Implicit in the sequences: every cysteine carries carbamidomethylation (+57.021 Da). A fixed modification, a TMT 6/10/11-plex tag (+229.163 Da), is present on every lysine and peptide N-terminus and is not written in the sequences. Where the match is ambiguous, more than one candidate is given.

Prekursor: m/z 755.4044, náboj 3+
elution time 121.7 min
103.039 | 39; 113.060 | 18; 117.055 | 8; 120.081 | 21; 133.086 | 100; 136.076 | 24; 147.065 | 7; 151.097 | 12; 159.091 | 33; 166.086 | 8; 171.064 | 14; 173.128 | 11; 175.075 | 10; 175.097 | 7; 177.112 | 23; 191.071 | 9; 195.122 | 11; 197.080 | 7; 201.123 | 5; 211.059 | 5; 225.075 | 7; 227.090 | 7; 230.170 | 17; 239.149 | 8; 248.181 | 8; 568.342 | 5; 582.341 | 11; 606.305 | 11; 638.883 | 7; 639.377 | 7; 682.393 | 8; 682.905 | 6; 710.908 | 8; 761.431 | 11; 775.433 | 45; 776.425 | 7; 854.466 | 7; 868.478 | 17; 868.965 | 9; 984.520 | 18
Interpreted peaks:
775.433	b10++
159.091	immonium W
136.076	immonium Y
120.081	immonium F
984.520	b13-H2O++
868.478	b11++
230.170	intact tag
606.305	b3
582.341	b6++
710.908	b9++
682.393	b8++
166.086	y1
638.883	b7++
Best match: NFDISKISGEWYSIF (very high, 99%)
Mods: only the fixed ones
Formula: C102[13C]8H160N20[15N]2O29
Theoretical neutral mass: 2263.1931 Da
Precursor mass error: -0.7 ppm
Matched intensity: 38%
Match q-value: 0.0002
Cleavage: one end was not made by the enzyme
Residues the ladder does not order: N1-D3, I4-K6, Y12-I14

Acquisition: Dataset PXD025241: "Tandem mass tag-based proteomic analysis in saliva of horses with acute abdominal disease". The material is from Equus caballus. The study asks how the salivary proteome of horses changes with acute abdominal disease, to find possible biomarkers. Saliva from diseased horses and healthy horses was labelled with TMT 6-plex and run in multiplexed sets, each containing a pooled internal standard. Digestion was done with trypsin. Which instrument? Q Exactive Plus.